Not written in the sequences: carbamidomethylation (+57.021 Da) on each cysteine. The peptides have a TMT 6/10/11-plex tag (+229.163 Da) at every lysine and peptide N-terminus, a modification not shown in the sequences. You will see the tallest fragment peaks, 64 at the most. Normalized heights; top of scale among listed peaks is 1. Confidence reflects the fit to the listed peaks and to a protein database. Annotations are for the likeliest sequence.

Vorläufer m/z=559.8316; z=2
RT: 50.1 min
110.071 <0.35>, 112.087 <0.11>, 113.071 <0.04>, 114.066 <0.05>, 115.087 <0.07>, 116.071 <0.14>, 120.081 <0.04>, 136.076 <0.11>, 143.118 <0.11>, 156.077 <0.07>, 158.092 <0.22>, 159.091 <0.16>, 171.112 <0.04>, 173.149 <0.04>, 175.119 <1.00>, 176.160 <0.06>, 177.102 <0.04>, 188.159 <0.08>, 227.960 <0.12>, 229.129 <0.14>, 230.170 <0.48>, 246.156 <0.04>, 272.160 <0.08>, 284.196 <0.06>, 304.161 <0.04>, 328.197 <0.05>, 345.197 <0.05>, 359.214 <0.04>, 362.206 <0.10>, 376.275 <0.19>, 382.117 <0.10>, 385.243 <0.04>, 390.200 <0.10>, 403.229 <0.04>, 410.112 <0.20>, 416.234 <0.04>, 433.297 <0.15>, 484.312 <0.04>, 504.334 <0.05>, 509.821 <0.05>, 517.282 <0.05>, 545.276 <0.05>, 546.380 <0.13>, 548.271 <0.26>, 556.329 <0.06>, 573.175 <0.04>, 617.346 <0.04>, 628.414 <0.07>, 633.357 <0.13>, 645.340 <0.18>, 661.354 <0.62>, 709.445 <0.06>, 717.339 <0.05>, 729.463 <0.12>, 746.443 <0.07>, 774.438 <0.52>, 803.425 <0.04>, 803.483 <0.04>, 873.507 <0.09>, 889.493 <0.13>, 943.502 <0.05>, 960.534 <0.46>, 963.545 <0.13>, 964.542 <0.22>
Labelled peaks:
| m/z | ion |
|---|---|
| 112.087 | imm R-NH3 |
| 158.092 | y1-NH3 |
| 175.119 | y1 |
| 229.129 | y2-NH3 |
| 230.170 | whole tag |
| 246.156 | y2 |
| 272.160 | int. TGL |
| 284.196 | int. GLL |
| 328.197 | y3-NH3 |
| 362.206 | a1 |
| 385.243 | int. TGLL |
| 390.200 | b1 |
| 548.271 | b3 |
| 628.414 | y6 |
| 633.357 | a4 |
| 661.354 | b4 |
| 729.463 | y7 |
| 746.443 | a5 |
| 774.438 | b5 |
| 873.507 | b6 |
Match: CTGLLVAR (confidence 99%)
Formula: C45[13C]4H88N13[15N]O13S
Mass error: +0.5 ppm
Explained intensity: 50%
Backbone bonds with an ion: 7 of 7
Measured neutral mass: 1117.649 Da
Order not shown by the fragments: none

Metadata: Species: Drosophila melanogaster. enzyme=trypsin. Acquired on Orbitrap Fusion with HCD.